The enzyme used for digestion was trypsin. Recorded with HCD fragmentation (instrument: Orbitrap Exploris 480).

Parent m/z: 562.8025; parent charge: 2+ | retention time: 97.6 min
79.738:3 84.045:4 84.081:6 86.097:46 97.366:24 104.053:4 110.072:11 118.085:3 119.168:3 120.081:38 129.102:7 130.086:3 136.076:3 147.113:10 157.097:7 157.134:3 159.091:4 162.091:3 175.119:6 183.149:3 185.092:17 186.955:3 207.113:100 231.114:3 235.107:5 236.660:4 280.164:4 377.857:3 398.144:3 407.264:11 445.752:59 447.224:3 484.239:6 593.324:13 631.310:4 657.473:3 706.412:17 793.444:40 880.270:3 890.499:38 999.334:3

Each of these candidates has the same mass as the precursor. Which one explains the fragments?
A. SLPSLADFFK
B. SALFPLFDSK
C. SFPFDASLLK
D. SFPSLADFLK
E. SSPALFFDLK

Option D. b and y ions that find a matching peak: 1 for A, 1 for B, 5 for C, 8 for D and 1 for E.

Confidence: 99%
Peak assignments: K-17 immonium = 84.081, L/I immonium = 86.097, F immonium = 120.081, y1-18 = 129.102, y1-17 = 130.086, y1 = 147.113, int. PS-28 = 157.097, int. PS = 185.092, a2 = 207.113, b2 = 235.107, y3 = 407.264, y8^2 = 445.752, int. LADF = 447.224, int. PSLAD = 484.239, y5 = 593.324, int. PSLADF = 631.310, y6 = 706.412, y7 = 793.444, y8 = 890.499